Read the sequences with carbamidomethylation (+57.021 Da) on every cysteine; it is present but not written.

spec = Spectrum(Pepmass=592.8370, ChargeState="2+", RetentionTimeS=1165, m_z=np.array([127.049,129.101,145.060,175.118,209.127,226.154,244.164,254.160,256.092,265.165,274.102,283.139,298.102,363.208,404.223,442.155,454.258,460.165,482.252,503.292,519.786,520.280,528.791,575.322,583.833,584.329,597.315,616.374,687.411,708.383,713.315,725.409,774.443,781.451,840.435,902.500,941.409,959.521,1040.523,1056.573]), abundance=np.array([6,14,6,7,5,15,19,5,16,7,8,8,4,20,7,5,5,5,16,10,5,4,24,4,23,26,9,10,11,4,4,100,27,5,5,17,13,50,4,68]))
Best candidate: KPGQSAIVTQR
Est. probability: 99%
Chemical formula: C50H89N17O16
Precursor mass error: -6.6 ppm
Bonds covered: 9 of 10
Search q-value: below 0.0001
Protein: Chorismate synthase (aroC, A5FB38)
Protein's organism: Flavobacterium johnsoniae
Neutral mass: 1183.659 Da
Stretches of unproven order: T9-Q10
Peak labels:
m/z 175.12: y1
m/z 209.13: b2-NH3
m/z 226.15: b2
m/z 265.17: b3-H2O
m/z 283.14: internal PGQ
m/z 404.22: y3
m/z 503.29: y4
m/z 519.79: y10-H2O^2
m/z 520.28: y10-NH3^2
m/z 528.79: y10^2
m/z 583.83: prec-H2O^2
m/z 584.33: prec-NH3^2
m/z 616.37: y5
m/z 687.41: y6
m/z 774.44: y7
m/z 781.45: b8
m/z 902.50: y8
m/z 959.52: y9
m/z 1056.57: y10
Apparently also in the isolation window: GSEADPRPMPK (2+, m/z 592.79): b2 145.06, y2 244.16, b3 274.10, b5 460.17, b7 713.32, y6 725.41, y7 840.44, b9 941.41

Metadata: Species: Flavobacterium johnsoniae UW101. Sample conditions: strain: UW101; material: soluble fraction; extract: SDS-PAGE gel bands, trypsin digest. Digested with trypsin. Analysis was carried out on Orbitrap Fusion Lumos.